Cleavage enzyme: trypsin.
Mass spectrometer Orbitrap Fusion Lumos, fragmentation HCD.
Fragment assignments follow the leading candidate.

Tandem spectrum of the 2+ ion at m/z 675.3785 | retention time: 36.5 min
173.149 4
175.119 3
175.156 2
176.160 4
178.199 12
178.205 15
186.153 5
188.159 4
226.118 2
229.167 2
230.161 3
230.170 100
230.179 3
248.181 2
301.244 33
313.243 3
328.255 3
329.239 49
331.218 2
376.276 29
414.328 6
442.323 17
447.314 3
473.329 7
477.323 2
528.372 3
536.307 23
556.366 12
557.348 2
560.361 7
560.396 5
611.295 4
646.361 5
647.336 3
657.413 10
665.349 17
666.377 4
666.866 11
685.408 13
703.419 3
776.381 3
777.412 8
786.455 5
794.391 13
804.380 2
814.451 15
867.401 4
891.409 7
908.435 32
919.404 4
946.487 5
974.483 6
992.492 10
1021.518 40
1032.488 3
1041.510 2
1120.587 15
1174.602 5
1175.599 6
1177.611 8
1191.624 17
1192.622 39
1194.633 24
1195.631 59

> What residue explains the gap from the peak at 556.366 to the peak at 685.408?
Delta = 129.042; match: glutamate (E) (residue mass 129.043).

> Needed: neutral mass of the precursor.
That works out to 1348.742 Da: (m/z − 1.00728) × 2.

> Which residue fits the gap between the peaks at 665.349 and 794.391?
The distance between the peaks is 129.042, which fits the residue mass of glutamate (E), 129.043.

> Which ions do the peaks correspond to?
  376.276 y(1)
  536.307 y(2)
  665.349 y(3)
  794.391 y(4)
  908.435 y(5)
  1021.518 y(6)
  329.239 b(1)
  442.323 b(2)
  556.366 b(3)
  685.408 b(4)
  814.451 b(5)
  974.483 b(6)
  647.336 y(3)-H2O
  776.381 y(4)-H2O
  891.409 y(5)-NH3
  301.244 a(1)
  414.328 a(2)
  528.372 a(3)
  657.413 a(4)
  786.455 a(5)
  946.487 a(6)
  666.377 p-H2O++
  666.866 p-NH3++
  230.170 tag ion

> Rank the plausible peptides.
- [+229.1629]-VINEEC[+57.0215]K[+229.1629] | 99%

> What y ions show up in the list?
y1, y2, y3, y4, y5 and y6.

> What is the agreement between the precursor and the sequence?
From the calculated m/z, 675.3786, an error of -0.1 ppm follows.